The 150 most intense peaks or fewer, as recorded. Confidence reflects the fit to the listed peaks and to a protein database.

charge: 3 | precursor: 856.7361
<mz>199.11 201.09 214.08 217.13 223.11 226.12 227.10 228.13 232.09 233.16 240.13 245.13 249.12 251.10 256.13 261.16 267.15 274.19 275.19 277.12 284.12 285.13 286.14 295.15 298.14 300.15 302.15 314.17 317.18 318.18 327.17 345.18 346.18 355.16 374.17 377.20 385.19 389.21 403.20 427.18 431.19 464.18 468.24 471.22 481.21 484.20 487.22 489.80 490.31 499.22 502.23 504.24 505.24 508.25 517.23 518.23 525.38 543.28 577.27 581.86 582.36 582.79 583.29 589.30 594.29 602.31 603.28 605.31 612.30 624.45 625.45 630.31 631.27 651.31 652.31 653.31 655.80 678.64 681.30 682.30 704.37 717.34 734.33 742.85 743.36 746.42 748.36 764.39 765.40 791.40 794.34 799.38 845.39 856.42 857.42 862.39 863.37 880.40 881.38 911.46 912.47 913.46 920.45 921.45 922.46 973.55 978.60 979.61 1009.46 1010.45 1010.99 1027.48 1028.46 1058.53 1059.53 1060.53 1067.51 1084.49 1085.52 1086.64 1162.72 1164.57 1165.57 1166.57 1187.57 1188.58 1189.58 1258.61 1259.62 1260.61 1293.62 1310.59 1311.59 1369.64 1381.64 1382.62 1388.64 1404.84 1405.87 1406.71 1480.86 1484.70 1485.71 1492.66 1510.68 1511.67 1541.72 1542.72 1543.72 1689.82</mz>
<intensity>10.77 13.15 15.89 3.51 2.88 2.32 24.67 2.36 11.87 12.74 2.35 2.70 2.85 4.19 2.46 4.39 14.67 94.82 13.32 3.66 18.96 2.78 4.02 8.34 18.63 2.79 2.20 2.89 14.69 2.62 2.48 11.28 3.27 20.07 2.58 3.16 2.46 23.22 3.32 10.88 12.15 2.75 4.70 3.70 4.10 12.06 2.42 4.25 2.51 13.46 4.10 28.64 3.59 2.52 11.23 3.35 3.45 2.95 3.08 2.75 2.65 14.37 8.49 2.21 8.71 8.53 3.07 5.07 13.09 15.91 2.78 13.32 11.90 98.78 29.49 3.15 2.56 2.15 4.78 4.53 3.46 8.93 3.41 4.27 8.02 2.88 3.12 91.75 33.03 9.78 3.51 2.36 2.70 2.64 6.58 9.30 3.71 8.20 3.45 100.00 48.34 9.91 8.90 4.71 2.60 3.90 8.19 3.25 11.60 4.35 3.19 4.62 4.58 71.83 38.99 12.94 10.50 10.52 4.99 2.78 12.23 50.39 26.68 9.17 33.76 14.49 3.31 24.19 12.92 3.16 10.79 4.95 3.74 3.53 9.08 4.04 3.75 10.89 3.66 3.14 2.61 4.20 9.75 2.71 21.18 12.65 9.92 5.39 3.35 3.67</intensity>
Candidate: SSGIGDISYFGPEAEFFLFDDVR
Reliability: very strong, 99%
Other candidates: none
Modified residues: none; Molecular formula: C119H166N26O38; Error: +0.3 ppm; Explained intensity: 73%; Bond coverage: 16 of 22; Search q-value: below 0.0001; From protein: Glutamine synthetase (Pden_4462, A1BAI2); Residues: 118-140; Measured neutral mass: 2567.186 Da; Residues whose order the peaks leave open: S1-G3, G5-D6, Y9-F10, P12-E13, V22-R23
Fragment ions: 911.46 y7, 651.31 y5, 274.19 y2, 764.39 y6, 1058.53 y8, 912.47 y7 isotope, 1059.53 y8 isotope, 1187.57 y9, 765.40 y6 isotope, 652.31 y5 isotope, 504.24 y4, 227.10 PE internal, 1258.61 y10, 389.21 y3, 1510.68 b15, 355.16 GPEA internal, 284.12 GPE internal, 298.14 PEA internal, 214.08 b3-H2O, 317.18 a4, 267.15 FF-CO internal, 1188.58 y9 isotope, 499.22 b6-H2O, 275.19 y2 isotope, 630.31 b7, 201.09 EA internal, 612.30 b7-H2O, 1060.53 y8 2nd isotope, 1259.62 y10 isotope, 233.16 FL-CO internal, 1511.67 b15 isotope, 431.19 FGPE internal, 232.09 b3, 1009.46 b10-H2O, 345.18 b4, 517.23 b6, 427.18 PEAE internal, 199.11 PE-CO internal, 1084.49 b11, 1541.72 y13, 862.39 b9-H2O, 717.34 b8, 594.29 y9++, 602.31 a7, 295.15 FF internal, 1542.72 y13 isotope, 1310.59 b13, 1027.48 b10, 261.16 FL internal, 742.85 y12++, 1484.70 y12, 251.10 SY internal, 286.14 IGD internal, 1311.59 b13 isotope, 277.12 EF internal, 505.24 y4 isotope, 1369.64 y11-H2O, 518.23 b6 isotope, 1543.72 y13 2nd isotope, 1189.58 y9 2nd isotope, 346.18 b4 isotope, 653.31 y5 2nd isotope, 223.11 SY-CO internal, 249.12 EF-CO internal, 285.13 GPE internal isotope, 1492.66 b15-H2O, 318.18 a4 isotope, 327.17 b4-H2O, 228.13 GIG internal, 302.15 FGP internal

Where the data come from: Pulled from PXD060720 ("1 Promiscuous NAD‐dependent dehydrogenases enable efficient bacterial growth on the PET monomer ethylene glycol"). organism=Paracoccus denitrificans SD1. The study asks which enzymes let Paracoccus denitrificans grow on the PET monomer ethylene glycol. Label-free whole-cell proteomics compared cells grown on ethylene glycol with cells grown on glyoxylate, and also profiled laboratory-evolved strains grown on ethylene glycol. Sample details: material: cells. Proteins were subjected to digestion with trypsin. Mass spectrometer: Orbitrap Exploris 480. Fragmentation method: HCD.